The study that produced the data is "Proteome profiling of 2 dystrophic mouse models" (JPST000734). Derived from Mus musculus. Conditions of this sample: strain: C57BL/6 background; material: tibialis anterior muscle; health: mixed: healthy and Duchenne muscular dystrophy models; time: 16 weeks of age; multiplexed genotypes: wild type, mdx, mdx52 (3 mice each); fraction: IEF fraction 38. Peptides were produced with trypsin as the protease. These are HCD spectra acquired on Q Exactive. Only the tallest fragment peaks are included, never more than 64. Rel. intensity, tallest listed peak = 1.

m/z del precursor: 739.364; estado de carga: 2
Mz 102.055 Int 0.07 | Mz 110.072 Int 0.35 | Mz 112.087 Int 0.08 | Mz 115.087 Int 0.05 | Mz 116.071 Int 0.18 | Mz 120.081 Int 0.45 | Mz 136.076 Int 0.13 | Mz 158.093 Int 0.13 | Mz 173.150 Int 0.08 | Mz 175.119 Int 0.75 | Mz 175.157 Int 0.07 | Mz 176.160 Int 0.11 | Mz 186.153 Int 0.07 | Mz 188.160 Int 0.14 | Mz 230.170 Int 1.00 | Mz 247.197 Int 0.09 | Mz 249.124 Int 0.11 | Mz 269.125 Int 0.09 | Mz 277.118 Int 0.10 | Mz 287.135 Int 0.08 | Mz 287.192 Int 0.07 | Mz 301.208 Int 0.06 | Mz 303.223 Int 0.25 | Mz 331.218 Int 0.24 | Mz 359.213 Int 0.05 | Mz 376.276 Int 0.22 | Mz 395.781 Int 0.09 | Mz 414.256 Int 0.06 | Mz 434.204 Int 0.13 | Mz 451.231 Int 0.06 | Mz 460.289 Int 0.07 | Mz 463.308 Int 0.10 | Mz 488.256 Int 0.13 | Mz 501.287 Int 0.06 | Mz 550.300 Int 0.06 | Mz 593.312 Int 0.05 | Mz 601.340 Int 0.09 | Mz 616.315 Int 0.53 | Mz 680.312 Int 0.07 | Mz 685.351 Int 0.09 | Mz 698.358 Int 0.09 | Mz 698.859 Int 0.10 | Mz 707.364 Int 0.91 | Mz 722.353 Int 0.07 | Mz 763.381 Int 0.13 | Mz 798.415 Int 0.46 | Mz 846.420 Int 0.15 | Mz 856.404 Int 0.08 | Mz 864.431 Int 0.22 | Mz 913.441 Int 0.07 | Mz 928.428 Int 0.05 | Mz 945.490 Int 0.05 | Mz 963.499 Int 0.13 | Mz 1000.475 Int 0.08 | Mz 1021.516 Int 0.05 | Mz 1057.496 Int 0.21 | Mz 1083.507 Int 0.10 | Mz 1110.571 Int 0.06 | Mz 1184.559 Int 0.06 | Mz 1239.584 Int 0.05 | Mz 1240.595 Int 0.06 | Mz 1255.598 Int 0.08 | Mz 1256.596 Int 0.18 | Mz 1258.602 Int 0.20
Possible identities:
1. (tmt)-TM(ox)SDFTVFER: 0.99
Calculated mass: 1476.7122 Da | Explained intensity: 61% | Bonds covered: 7 of 9 | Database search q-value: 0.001 | From protein: GATOR2 complex protein MIOS (Mios, Q8VE19) | Organism: Mus musculus | Precursor neutral mass: 1476.713 Da | Order taken from the database: F5-T6, F8-E9
Labelled peaks: 175.119: y1 | 451.231: y3 | 550.300: y4 | 798.415: y6 | 913.441: y7 | 1000.475: y8 | 331.218: b1 | 680.312: b4 | 928.428: b6 | 158.093: y1-NH3 | 287.135: y2-NH3 | 434.204: y3-NH3 | 1083.507: y9-CH4SO | 414.256: b2-CH4SO | 501.287: b3-CH4SO | 616.315: b4-CH4SO | 763.381: b5-CH4SO | 864.431: b6-CH4SO | 963.499: b7-CH4SO | 1110.571: b8-CH4SO | 303.223: a1 | 707.364: parent-CH4SO 2+ | 102.055: E immonium | 112.087: R-NH3 immonium | 120.081: F immonium | 230.170: whole tag